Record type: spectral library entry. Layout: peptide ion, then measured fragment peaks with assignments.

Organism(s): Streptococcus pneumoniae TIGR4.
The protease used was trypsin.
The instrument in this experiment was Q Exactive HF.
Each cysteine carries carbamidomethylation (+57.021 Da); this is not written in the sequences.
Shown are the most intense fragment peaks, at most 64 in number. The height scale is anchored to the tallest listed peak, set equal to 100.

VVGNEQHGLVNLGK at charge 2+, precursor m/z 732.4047
110.071; 18 "immonium H"
129.102; 41 "y1-H2O"
130.085; 24 "y1-NH3"
147.112; 40 "y1"
171.148; 100 "a2"
186.123; 29 "y2-H2O"
199.142; 35 "b2"
204.133; 84 "y2"
220.420; 24
221.285; 14
234.141; 19
256.165; 15 "b3"
317.218; 35 "y3"
349.163; 15
350.662; 13
372.164; 13
431.260; 37 "y4"
538.242; 16
566.229; 16
633.324; 24 "y12++"
682.870; 16 "y13++"
700.435; 35 "y7"
736.366; 15
837.495; 29 "y8"
934.476; 26 "b9"
949.447; 20
1147.546; 15
1265.651; 20 "y12"
Confidence: confident, 99%